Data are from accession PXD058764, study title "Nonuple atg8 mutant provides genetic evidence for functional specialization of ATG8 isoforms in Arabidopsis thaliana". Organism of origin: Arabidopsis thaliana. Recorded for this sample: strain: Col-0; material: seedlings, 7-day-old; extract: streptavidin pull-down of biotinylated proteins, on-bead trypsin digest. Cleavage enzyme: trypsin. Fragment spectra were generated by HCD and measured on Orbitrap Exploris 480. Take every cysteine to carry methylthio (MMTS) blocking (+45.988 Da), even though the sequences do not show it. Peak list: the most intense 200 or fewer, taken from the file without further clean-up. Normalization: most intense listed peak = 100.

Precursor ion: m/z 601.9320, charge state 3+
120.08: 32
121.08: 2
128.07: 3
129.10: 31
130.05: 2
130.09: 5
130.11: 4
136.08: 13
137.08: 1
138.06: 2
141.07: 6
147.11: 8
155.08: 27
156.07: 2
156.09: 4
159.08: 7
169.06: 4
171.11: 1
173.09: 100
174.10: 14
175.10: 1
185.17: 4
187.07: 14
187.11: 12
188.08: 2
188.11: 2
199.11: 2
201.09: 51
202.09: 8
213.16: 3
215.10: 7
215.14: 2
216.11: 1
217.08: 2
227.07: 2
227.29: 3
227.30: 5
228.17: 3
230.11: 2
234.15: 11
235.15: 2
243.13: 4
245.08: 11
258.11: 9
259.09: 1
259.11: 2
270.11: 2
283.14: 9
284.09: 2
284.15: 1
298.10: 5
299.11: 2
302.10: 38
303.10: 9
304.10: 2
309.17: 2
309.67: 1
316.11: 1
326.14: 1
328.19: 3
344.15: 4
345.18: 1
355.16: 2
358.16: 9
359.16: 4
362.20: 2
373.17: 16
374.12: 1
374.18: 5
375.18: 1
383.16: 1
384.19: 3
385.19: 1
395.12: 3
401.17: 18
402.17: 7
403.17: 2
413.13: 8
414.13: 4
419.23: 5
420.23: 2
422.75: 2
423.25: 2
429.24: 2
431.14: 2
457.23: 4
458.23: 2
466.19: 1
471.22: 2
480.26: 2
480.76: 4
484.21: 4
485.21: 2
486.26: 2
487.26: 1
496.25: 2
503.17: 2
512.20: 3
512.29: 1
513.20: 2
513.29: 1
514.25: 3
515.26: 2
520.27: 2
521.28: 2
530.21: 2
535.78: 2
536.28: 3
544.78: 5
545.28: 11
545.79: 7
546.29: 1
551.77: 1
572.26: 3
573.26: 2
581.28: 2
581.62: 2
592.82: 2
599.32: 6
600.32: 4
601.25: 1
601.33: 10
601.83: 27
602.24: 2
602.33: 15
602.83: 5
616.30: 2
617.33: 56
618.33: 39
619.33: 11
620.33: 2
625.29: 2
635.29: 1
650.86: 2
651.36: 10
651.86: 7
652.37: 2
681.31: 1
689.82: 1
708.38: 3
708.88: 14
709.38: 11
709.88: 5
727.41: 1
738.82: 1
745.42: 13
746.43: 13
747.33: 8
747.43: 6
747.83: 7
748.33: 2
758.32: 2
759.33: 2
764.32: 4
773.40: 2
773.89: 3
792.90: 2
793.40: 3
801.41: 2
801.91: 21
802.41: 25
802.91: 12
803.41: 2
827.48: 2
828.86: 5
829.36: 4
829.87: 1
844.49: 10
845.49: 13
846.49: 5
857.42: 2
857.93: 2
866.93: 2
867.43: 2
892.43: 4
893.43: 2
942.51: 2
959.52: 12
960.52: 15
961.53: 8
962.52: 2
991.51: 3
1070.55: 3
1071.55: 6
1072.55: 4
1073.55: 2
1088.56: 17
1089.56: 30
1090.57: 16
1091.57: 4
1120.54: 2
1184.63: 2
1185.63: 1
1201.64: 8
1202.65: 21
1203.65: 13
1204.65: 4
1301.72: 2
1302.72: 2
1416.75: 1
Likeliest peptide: FYDEEEVKEEETEK 90%
Modifications: none
Molecular formula: C78H114N16O33
Precursor error: +0.4 ppm
Matched intensity: 12%
Bond coverage: 10 of 13
Observed mass: 1802.774 Da
Residues the ladder does not order: E10-E13
Interpreted peaks:
- 120.08: immonium F
- 129.10: y1-H2O
- 136.08: immonium Y
- 283.14: a2
- 747.33: y12++
- 147.11: y1
- 747.83: y12++ M+1
- 130.09: y1-NH3
- 828.86: y13++
- 892.43: y7
- 829.36: y13++ M+1
- 764.32: y6
- 130.11: y1-H2O M+1
- 991.51: y8
- 748.33: y12++ M+2
- 625.29: y10++
- 121.08: immonium F M+1
- 1120.54: y9
- 893.43: y7 M+1
- 616.30: y10-H2O++
- 496.25: y8++
- 689.82: y11++
- 137.08: immonium Y M+1
- 284.15: a2 M+1
- 738.82: y12-NH3++
- 681.31: y11-NH3++
- 829.87: y13++ M+2
- 635.29: y5
- 551.77: y9-H2O++